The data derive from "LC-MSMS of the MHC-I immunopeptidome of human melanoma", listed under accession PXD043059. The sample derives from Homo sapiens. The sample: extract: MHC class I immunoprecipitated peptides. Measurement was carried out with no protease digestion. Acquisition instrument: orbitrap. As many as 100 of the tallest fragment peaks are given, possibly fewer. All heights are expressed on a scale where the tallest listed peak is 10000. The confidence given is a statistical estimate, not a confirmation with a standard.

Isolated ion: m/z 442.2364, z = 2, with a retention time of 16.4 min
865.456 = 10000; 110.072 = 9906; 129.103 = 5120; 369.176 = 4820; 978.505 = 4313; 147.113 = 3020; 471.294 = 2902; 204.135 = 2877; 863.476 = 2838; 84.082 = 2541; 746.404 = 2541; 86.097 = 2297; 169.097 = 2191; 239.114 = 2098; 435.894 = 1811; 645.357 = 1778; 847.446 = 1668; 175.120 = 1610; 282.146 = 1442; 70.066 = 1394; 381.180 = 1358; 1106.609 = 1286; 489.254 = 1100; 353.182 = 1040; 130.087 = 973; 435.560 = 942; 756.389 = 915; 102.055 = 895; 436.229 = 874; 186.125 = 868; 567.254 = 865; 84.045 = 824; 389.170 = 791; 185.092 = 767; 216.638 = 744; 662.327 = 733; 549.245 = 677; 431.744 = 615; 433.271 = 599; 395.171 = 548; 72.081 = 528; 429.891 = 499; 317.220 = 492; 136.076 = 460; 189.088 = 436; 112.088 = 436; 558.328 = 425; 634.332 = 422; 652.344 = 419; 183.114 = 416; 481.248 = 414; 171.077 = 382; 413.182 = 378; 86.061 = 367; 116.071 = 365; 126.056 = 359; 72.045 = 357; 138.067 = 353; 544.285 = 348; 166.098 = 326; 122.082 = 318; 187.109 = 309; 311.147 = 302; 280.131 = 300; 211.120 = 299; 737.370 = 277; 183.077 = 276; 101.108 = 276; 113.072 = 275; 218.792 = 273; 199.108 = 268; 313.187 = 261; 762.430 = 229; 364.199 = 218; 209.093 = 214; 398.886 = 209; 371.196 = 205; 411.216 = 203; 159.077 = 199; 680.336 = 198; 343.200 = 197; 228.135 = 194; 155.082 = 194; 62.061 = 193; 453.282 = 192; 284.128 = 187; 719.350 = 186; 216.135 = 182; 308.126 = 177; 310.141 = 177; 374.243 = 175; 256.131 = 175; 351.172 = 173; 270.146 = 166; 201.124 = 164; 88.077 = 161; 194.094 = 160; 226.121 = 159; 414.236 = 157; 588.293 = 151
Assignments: 110.072 is imm. H | 129.103 is y1-H2O | 369.176 is b8++ | 147.113 is y1 | 471.294 is y5 | 204.135 is y2 | 84.082 is imm. K-NH3 | 746.404 is y8 | 86.097 is imm. L/I | 239.114 is b2 | 645.357 is y7 | 70.066 is imm. P | 130.087 is y1-NH3 | 186.125 is y2-H2O | 567.254 is b6 | 662.327 is b7-H2O | 549.245 is b6-H2O | 395.171 is b4-H2O | 317.220 is y3 | 558.328 is y6 | 652.344 is a7 | 413.182 is b4 | 187.109 is y2-NH3 | 211.120 is a2 | 737.370 is b8 | 101.108 is imm. K | 680.336 is b7 | 228.135 is internal GLG | 284.128 is b6++ | 719.350 is b8-H2O | 374.243 is y4
Putative peptide: HTSSPGLGK, high
PTMs: none
Calculated monoisotopic mass: 882.4559 Da
Error: +2.6 ppm
Explained intensity: 49%
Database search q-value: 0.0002
Source protein: Mediator of RNA polymerase II transcription subunit 26 (MED26, O95402)
Observed mass: 882.458 Da